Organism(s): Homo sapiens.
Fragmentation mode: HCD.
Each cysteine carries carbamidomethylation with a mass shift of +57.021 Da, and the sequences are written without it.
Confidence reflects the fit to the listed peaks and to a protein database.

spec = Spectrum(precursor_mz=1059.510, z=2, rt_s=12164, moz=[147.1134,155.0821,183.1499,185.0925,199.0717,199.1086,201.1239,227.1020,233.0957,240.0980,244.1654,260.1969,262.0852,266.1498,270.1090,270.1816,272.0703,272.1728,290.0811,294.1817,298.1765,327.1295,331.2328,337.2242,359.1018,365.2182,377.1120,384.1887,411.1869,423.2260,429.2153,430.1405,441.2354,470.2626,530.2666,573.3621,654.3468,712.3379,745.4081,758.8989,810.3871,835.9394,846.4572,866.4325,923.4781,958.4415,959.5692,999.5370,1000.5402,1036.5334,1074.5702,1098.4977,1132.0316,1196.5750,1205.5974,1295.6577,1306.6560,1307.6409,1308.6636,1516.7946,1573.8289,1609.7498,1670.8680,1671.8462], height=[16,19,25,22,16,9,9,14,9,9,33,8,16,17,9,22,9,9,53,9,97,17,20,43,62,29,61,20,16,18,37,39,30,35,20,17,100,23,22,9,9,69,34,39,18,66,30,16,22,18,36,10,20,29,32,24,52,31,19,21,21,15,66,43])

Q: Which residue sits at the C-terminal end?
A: Lysine, written K.

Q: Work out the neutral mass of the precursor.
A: It comes to 2117.005 Da, via (m/z − 1.00728) × 2.

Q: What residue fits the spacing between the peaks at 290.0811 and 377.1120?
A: For a gap of 87.0309, the match is serine (S), with residue mass 87.0320.

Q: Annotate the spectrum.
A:
147.1134,y1
260.1969,y2
262.0852,a2
272.0703,b2-H2O
290.0811,b2
331.2328,y3
359.1018,b3-H2O
365.2182,int(PGPI)
377.1120,b3
430.1405,b4-H2O
573.3621,y5
745.4081,y7
758.8989,y14^2+
835.9394,y16^2+
846.4572,y8
1074.5702,y10
1205.5974,y11
1306.6560,y12
1516.7946,y14
1573.8289,y15
1670.8680,y16

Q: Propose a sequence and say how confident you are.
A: CESAPGPITMDLTGDLEALK
Match confidence: very high
Other candidates: nothing close

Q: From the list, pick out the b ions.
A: b2 and b3.

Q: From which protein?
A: Rho GDP-dissociation inhibitor 2 (ARHGDIB, P52566), residues 76 to 95.

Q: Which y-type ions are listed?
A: y1, y2, y3, y5, y7, y8, y10, y11, y12, y14, y15 and y16.

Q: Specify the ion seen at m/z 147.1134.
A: For m/z 147.1134, the assignment is y1: the last residue (K), charge 1+.